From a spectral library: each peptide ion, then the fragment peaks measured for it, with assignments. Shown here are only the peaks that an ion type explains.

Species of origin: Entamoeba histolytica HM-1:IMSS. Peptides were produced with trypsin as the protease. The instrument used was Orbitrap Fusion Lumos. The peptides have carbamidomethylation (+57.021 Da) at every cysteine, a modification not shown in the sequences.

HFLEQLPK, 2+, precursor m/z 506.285
110.071   100% = immonium H
120.081   4% = immonium F
129.102   17% = y1-H2O+
130.086   4% = y1-NH3+
147.113   18% = y1+
226.155   20% = y2-H2O+
227.139   2% = y2-NH3+
233.165   3% = int. FL-CO
240.098   3% = int. EQ-H2O
243.133   3% = int. LE
244.165   87% = y2+
257.140   36% = a2+
258.108   5% = int. EQ
261.159   4% = int. FL
285.134   44% = b2+
328.163   3% = b5++
357.250   7% = y3+
371.192   16% = int. LEQ
380.208   11% = b3-H2O+
390.201   3% = int. FLE
398.218   11% = b3+
468.282   2% = y4-NH3+
484.277   4% = int. LEQL
485.309   3% = y4+
497.280   1% = parent-H2O++
509.251   2% = b4-H2O+
518.261   10% = int. FLEQ
527.261   15% = b4+
614.355   4% = y5+
637.310   2% = b5-H2O+
638.296   2% = b5-NH3+
655.319   37% = b5+
727.434   24% = y6+
740.407   13% = a6+
750.391   2% = b6-H2O+
751.380   2% = b6-NH3+
768.402   23% = b6+
874.501   23% = y7+
ID confidence: high, 99%

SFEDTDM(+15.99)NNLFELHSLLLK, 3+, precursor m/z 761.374
187.144   5% = y3++
207.113   100% = a2+
235.108   26% = b2+
260.197   11% = y2+
364.150   4% = b3+
373.283   6% = y3+
573.398   7% = y5+
710.460   9% = y6+
823.540   10% = y7+
952.581   12% = y8+
1099.653   18% = y9+
1212.734   5% = y10+
ID confidence: high, 99%

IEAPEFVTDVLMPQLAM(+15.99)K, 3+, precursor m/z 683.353
187.108   4% = int. DV-CO
215.103   3% = int. DV
215.139   17% = a2+
217.082   9% = int. TD
226.119   16% = int. PQ
227.103   13% = int. PE
243.134   26% = b2+
294.148   10% = y2+
298.140   7% = int. EAP
301.187   4% = y3-CH4SO+
314.170   8% = b3+
316.150   7% = int. VTD
320.195   5% = y6-CH4SO++
339.202   12% = int. PQL
352.194   23% = y6++
365.186   12% = y3+
374.171   16% = int. PEF
410.239   11% = int. PQLA
414.272   7% = y4-CH4SO+
417.715   4% = y7++
445.207   3% = int. APEF
470.245   4% = int. LMPQ
473.239   13% = int. PEFV
478.269   12% = y4+
540.266   6% = b5+
542.331   3% = y5-CH4SO+
557.278   6% = int. PQLAM(+15.99)
589.303   3% = y5-NH3+
606.329   4% = y5+
639.382   46% = y6-CH4SO+
659.339   3% = a6+
687.333   27% = b6+
689.313   20% = int. PEFVTD
703.380   100% = y6+
770.426   18% = y7-CH4SO+
786.402   16% = b7+
834.420   26% = y7+
883.508   11% = y8-CH4SO+
947.504   17% = y8+
984.465   4% = b9-H2O+
1002.476   23% = b9+
1101.547   16% = b10+
1262.643   4% = y11+
ID confidence: high, 99%

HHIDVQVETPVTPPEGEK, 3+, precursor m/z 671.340
169.133   28% = int. PV-CO
173.128   13% = int. VT-CO
181.097   6% = int. TP-H2O
197.128   22% = int. PV
199.108   9% = int. TP
201.124   12% = int. VT
228.135   9% = int. VQ
229.118   11% = int. ID
275.125   16% = b2+
298.177   14% = int. TPV
301.656   5% = b5++
365.686   31% = b6++
388.209   8% = b3+
415.221   9% = b7++
477.251   17% = y9++
503.235   12% = b4+
510.220   7% = int. PPEGE
559.274   15% = y5+
569.786   5% = b10-H2O++
602.305   26% = b5+
638.317   6% = y6-H2O+
656.325   100% = y6+
730.363   63% = b6+
757.372   44% = y7+
801.432   6% = a7+
829.431   31% = b7+
856.439   13% = y8+
953.494   52% = y9+
958.475   18% = b8+
1041.516   11% = b9-H2O+
1054.541   11% = y10+
1059.519   11% = b9+
ID confidence: high, 99%